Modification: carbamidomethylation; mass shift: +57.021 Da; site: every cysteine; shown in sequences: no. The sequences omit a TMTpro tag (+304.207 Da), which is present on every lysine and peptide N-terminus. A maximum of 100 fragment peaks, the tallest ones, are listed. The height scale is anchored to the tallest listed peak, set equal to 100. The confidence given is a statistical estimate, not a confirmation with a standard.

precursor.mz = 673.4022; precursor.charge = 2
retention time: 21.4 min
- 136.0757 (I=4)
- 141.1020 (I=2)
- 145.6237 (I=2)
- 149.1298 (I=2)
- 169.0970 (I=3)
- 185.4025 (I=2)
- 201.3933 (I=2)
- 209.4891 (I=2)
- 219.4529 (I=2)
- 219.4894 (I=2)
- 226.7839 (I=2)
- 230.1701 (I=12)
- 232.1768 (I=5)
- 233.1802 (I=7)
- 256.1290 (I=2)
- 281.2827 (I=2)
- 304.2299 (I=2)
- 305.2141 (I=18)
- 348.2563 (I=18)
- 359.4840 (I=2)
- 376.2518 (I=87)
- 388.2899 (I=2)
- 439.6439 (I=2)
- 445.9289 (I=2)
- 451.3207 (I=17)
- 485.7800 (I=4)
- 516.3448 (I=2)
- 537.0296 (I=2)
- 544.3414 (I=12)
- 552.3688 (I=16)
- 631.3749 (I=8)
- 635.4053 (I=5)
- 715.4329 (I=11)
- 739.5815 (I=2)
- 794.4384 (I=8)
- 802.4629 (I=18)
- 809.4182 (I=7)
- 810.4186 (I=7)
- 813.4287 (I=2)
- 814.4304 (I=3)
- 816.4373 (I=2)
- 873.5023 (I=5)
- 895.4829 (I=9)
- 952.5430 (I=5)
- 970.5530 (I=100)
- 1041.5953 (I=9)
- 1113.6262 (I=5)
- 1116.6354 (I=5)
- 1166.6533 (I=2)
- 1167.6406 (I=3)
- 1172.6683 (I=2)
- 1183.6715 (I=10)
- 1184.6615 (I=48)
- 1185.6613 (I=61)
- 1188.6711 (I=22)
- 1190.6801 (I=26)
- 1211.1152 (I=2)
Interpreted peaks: 136.08 (imm Y); 141.10 (int. PA-CO); 169.10 (int. PA); 256.13 (int. PAS); 305.21 (cleaved tag); 348.26 (a1); 376.25 (b1); 451.32 (y1); 485.78 (y6^2); 516.34 (a3); 544.34 (b3); 552.37 (y2); 631.37 (b4); 715.43 (y3); 794.44 (b5); 802.46 (y4); 873.50 (y5); 895.48 (b6); 952.54 (y6-H2O); 970.55 (y6)
Putative IDs: {"APASYTK": "99%"}
Mods: only the fixed ones | Molecular formula: C49[13C]14H102N10[15N]4O17 | Calculated monoisotopic mass: 1344.7898 Da | Source protein: Vacuolar protein sorting-associated protein 53 homolog (Vps53, Q8CCB4) | Order not fixed by the main ion series: none

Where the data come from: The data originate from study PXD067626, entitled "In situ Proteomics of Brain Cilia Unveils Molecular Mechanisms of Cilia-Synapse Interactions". Taxon: Mus musculus. Conditions of this sample: extract: streptavidin-enriched biotinylated proteins; fraction: fraction 7. Digested with trypsin. Fragmentation method: HCD.